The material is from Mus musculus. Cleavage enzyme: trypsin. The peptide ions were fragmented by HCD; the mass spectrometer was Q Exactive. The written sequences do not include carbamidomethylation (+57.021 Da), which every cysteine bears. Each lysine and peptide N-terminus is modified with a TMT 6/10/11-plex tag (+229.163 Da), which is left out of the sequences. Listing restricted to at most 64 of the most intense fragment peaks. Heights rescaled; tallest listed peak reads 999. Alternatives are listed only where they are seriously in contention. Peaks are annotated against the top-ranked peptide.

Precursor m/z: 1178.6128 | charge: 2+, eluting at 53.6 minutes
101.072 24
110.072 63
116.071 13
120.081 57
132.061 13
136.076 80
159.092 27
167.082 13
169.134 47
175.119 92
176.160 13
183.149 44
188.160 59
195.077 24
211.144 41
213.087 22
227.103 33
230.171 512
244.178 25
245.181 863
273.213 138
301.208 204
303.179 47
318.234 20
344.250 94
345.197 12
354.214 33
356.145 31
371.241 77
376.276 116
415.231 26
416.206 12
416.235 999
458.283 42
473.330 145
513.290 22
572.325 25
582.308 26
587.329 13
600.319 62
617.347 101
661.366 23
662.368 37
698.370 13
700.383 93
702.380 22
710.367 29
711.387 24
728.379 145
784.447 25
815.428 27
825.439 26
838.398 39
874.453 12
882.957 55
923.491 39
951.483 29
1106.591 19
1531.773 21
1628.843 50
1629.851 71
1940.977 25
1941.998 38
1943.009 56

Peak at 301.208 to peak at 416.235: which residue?
Taking the difference yields 115.027, in agreement with aspartate (D), residue mass 115.027.

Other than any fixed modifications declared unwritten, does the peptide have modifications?
No.

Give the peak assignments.
175.119 [y1], 371.241 [y3], 784.447 [y6], 1628.843 [y14], 1940.977 [y17], 301.208 [b1], 416.235 [b2], 513.290 [b3], 600.319 [b4], 728.379 [b5], 825.439 [b6], 354.214 [y3-NH3], 582.308 [b4-H2O], 710.367 [b5-H2O], 273.213 [a1], 572.325 [a4], 700.383 [a5], 101.072 [immonium Q], 136.076 [immonium Y], 159.092 [immonium W], 230.171 [whole tag], 1629.851 [y14 iso1]

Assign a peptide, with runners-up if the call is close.
#1 ADPSQPPSELGYTWNIPVR - secure

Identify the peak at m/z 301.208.
The peak at m/z 301.208 comes from b1, that is, the first residue (A), charge 1+.

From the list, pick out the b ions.
b1, b2, b3, b4, b5 and b6.

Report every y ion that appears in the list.
y1, y3, y6, y14 and y17.

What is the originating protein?
Glutamyl aminopeptidase (Enpep, P16406), residues 558 to 576.